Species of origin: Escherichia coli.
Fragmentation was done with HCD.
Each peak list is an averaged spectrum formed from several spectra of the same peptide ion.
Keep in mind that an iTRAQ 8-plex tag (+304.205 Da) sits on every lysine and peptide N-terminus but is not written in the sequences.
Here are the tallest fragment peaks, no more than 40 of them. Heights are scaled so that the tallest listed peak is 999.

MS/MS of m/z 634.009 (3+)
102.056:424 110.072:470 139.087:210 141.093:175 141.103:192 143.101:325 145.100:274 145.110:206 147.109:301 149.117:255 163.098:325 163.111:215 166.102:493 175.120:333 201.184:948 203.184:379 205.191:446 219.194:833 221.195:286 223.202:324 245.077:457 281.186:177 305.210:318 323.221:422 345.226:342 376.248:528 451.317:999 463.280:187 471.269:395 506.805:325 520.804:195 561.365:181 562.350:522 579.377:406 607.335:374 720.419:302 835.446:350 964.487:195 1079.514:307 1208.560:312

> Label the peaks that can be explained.
451.32,y1
376.25,b1
562.35,y2-NH3
102.06,Imm-E
579.38,y2
607.34,b4
835.45,b6
305.21,cleaved tag
1208.56,b9
1079.51,b8
720.42,b5
964.49,b7
463.28,b2
561.37,y2-H2O

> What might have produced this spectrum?
ASSGLN(deam)EDEIQK - 99%